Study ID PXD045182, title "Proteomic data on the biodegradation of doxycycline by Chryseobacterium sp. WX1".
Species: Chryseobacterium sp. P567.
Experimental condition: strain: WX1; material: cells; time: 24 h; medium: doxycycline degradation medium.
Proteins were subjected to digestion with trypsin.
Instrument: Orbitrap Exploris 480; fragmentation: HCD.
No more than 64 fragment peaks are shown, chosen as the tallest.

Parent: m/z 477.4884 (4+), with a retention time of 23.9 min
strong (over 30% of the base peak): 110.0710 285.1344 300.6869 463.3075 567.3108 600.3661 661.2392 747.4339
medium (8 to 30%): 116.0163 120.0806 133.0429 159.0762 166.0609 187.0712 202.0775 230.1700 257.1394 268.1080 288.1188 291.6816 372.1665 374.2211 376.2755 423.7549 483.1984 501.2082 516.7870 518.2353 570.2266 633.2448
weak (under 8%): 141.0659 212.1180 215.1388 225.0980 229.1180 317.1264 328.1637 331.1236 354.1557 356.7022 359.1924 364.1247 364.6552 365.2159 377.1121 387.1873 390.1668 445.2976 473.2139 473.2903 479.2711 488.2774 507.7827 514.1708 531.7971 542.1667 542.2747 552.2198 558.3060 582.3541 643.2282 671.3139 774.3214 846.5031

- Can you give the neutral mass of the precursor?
  M = (m/z − 1.00728) × 4 = 1905.924 Da.

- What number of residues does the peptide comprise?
  It has 14 residues.

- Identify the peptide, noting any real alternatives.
  FHSEC[Carbamidomethyl]ITGEVFHSK[TMT6plex] (prob. 99%)

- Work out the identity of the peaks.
    376.2755 y1
  463.3075 y2
  600.3661 y3
  300.6869 y3^2
  747.4339 y4
  374.2211 y4^2
  846.5031 y5
  423.7549 y5^2
  488.2774 y6^2
  516.7870 y7^2
  567.3108 y8^2
  285.1344 b2
  372.1665 b3
  501.2082 b4
  661.2392 b5
  331.1236 b5^2
  774.3214 b6
  445.2976 y2-H2O
  582.3541 y3-H2O
  291.6816 y3-H2O^2
  365.2159 y4-H2O^2
  479.2711 y6-H2O^2
  507.7827 y7-H2O^2
  558.3060 y8-H2O^2
  354.1557 b3-H2O
  483.1984 b4-H2O
  643.2282 b5-H2O
  257.1394 a2
  473.2139 a4
  633.2448 a5
  141.0659 internal TG-H2O
  159.0762 internal TG
  187.0712 internal GE
  215.1388 internal IT
  225.0980 internal HS
  229.1180 internal EV
  288.1188 internal TGE
  377.1121 internal SEC[Carbamidomethyl]
  387.1873 internal TGEV
  514.1708 internal HSEC[Carbamidomethyl]
  110.0710 imm. H
  120.0806 imm. F
  133.0429 imm. C(cam)
  230.1700 tag ion

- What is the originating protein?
  GTP cyclohydrolase-2 (ribA, A0A1Z3W7M4, Chryseobacterium indologenes), residues 50 to 63; the same sequence is also encoded elsewhere (other genes: 1).

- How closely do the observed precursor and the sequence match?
  The calculated value is m/z 477.4884, and the resulting error is -0.1 ppm.